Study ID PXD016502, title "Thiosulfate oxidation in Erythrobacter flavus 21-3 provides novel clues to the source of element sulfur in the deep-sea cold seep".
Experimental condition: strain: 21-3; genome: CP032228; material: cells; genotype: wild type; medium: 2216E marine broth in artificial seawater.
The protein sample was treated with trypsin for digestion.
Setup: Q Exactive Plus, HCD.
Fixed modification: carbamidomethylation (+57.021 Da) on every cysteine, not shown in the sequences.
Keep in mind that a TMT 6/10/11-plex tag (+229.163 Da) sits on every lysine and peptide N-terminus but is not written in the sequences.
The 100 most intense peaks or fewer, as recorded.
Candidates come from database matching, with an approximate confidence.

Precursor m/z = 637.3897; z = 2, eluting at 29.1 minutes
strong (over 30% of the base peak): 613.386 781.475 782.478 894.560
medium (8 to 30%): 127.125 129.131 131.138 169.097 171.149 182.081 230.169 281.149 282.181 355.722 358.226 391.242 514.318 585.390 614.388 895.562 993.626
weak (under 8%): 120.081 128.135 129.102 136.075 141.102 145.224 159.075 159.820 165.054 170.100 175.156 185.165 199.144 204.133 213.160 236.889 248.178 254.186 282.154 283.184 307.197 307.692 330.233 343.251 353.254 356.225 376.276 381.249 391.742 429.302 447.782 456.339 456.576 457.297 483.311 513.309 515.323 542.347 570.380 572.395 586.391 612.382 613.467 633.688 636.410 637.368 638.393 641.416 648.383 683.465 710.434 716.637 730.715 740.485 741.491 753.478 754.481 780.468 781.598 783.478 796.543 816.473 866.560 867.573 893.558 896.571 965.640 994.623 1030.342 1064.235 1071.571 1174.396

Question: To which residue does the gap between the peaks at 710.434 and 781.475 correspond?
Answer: The gap comes to 71.041. The residue that fits is alanine (A), residue mass 71.037.

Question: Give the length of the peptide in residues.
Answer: It contains 10 residues.

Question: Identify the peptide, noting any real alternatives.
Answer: QVGVPALVVY (0.99)

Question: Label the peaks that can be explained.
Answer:
m/z 182.081: y1
m/z 281.149: y2
m/z 358.226: b1
m/z 457.297: b2
m/z 514.318: b3
m/z 613.386: b4
m/z 710.434: b5
m/z 781.475: b6
m/z 894.560: b7
m/z 993.626: b8
m/z 330.233: a1
m/z 429.302: a2
m/z 585.390: a4
m/z 753.478: a6
m/z 866.560: a7
m/z 141.102: int(PA-28)
m/z 169.097: int(PA)
m/z 171.149: int(VV-28)
m/z 185.165: int(LV-28)
m/z 199.144: int(VV)
m/z 213.160: int(LV)
m/z 282.181: int(PAL)
m/z 381.249: int(VPAL)
m/z 136.075: Y immonium
m/z 230.169: whole tag
m/z 127.125: reporter ion
m/z 128.135: reporter ion
m/z 129.131: reporter ion
m/z 131.138: reporter ion
m/z 170.100: int(PA) 13C
m/z 282.154: y2 13C
m/z 283.184: int(PAL) 13C
m/z 515.323: b3 13C
m/z 586.391: a4 13C
m/z 614.388: b4 13C
m/z 754.481: a6 13C
m/z 782.478: b6 13C
m/z 783.478: b6 13C2
m/z 895.562: b7 13C
m/z 896.571: b7 13C2
m/z 994.623: b8 13C

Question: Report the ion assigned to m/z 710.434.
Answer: The peak at m/z 710.434 comes from b5, that is, the first 5 residues (QVGVP), charge 1+.